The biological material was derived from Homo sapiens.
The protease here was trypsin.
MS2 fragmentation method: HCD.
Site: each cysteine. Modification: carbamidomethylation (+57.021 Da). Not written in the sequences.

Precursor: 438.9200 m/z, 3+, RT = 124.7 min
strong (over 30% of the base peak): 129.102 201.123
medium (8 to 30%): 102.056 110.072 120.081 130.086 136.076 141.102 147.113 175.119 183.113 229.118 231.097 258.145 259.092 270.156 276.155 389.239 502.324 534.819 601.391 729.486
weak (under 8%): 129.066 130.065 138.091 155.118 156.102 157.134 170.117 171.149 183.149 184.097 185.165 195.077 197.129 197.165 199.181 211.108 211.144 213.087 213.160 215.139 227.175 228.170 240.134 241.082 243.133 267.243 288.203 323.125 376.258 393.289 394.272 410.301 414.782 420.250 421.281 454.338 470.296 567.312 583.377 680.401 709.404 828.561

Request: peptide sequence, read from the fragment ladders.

Given a precursor m/z of 438.9200 and a charge of 3+, the neutral mass equals 1313.738 Da.

y ions read from the C-terminal end; the starting point is water plus a proton (19.018):
y1 147.113: +128.095 = K
y2 276.155: +129.042 = E
y3 389.239: +113.084 = L/I
y4 502.324: +113.085 = L/I
y5 601.391: +99.067 = V
y6 729.486: +128.095 = K
y7 828.561: +99.075 = V
Delta mass, final y ion to intact peptide (MH+): 486.18 = an unassigned stretch

From these steps alone: (486.18 Da)VKVLLEK. Read L as L or I.

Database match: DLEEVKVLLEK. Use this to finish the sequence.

486.18: DLEE, 486.196 by calculation
Total: 1313.744 Da calculated, 1313.738 Da from the precursor.

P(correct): 0.90
Explained peaks:
102.056,immonium E
129.102,y1-H2O
130.086,y1-NH3
147.113,y1
185.165,int(VL-CO)
199.181,int(LL-CO)
201.123,a2
211.108,b2-H2O
213.160,int(VL)
215.139,int(LE-CO)
227.175,int(LL)
228.170,int(VK)
229.118,b2
231.097,int(EE-CO)
241.082,int(EE-H2O)
243.133,int(LE)
258.145,y2-H2O
259.092,int(EE)
276.155,y2
389.239,y3
414.782,y7++
454.338,int(KVLL)
470.296,y8-H2O++
502.324,y4
534.819,y9-H2O++
583.377,y5-H2O
601.391,y5
729.486,y6
828.561,y7